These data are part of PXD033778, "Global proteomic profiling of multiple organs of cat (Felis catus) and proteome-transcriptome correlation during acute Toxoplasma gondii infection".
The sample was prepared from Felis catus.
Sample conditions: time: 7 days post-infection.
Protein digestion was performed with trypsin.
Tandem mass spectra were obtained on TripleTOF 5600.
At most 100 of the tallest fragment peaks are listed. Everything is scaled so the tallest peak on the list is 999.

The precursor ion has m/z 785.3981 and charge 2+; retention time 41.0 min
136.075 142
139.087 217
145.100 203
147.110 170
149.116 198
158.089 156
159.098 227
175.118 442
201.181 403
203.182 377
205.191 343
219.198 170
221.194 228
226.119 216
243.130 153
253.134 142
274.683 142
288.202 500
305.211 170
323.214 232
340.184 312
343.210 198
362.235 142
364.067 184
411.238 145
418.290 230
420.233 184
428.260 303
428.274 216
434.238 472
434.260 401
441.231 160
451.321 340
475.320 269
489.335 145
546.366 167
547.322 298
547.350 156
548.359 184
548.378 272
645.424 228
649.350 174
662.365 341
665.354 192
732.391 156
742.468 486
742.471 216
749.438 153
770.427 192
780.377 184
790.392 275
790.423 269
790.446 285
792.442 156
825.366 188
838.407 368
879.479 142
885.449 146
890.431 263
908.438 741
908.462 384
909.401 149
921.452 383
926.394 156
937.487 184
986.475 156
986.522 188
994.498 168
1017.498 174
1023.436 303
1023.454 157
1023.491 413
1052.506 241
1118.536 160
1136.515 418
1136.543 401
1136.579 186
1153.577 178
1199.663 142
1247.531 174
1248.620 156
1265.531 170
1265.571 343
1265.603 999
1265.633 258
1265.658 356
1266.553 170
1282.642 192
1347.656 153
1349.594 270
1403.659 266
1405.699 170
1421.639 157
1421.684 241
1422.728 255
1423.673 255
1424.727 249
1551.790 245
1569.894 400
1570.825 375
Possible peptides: {"[iTRAQ8plex]-EIDQMMTELR": "high, 99%"}
PTMs: an iTRAQ 8-plex tag on the N-terminus
Chemical formula: C58[13C]7H112N17[15N]O22S2
Calculated mass: 1568.7845 Da
Error: -1.8 ppm
Intensity explained: 22%
Bonds covered: 8 of 9
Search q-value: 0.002
Protein match: Laminin subunit alpha 2 (LAMA2, A0ABI7XR20)
Residues: 1783-1792
Taxon: Felis catus
Order taken from the database: T7-E8
Ion assignments:
175.118  y1
288.202  y2
780.377  y6
908.438  y7
1023.454  y8
1136.543  y9
434.260  b1
662.365  b3
790.423  b4
921.452  b5
1052.506  b6
890.431  y7-H2O
1118.536  y9-H2O
1136.515  b7-NH3
1265.571  b8-NH3
305.211  cleaved tag